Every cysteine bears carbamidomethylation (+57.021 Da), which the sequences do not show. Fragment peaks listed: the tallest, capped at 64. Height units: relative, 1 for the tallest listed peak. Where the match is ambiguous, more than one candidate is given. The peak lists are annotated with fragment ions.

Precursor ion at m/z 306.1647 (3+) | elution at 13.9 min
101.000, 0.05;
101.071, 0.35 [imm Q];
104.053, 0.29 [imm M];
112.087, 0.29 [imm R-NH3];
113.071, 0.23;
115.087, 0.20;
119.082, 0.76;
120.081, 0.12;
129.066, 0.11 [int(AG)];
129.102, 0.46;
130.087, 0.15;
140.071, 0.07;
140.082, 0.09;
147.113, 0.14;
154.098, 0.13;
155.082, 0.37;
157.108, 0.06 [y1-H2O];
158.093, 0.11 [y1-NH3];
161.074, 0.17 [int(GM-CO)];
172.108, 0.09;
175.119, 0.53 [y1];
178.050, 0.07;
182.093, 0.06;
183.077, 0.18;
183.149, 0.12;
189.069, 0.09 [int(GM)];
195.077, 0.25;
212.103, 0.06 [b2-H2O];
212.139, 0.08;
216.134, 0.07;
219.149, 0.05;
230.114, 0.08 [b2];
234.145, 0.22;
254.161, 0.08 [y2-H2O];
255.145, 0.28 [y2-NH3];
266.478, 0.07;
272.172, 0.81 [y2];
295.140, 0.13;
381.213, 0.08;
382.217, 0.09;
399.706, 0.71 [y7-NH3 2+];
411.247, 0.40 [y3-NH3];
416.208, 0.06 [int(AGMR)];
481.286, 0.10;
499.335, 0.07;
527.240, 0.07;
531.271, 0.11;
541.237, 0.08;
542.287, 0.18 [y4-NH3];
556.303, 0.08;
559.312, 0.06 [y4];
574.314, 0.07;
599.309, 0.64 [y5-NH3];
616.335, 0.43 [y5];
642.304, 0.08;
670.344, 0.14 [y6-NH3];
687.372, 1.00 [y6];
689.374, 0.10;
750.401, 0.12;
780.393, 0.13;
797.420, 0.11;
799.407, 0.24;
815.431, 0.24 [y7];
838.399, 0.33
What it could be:
1) TQAGMRPR: 0.99
PTMs: none
Chemical formula: C36H65N15O11S
Calculated monoisotopic mass: 915.4709 Da
Cleavages seen: 6 of 7
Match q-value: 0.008
Species: Equus caballus
Order not shown by the fragments: M5-R6

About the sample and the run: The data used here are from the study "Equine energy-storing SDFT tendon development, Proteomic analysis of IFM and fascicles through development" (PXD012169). Derived from Equus caballus. The study asks when and where functional adaptation happens in the energy-storing equine superficial digital flexor tendon during late development. Fascicles and interfascicular matrix were laser-captured from tendons of horses grouped by age, from foetus through non-weight-bearing newborns to 1–2 years, and analysed by label-free proteomics. Experimental condition: material: superficial digital flexor tendon fascicles; time: 0 days (not weight-bearing). Proteins were cut into peptides with trypsin. Measurements were performed with Q Exactive as the instrument.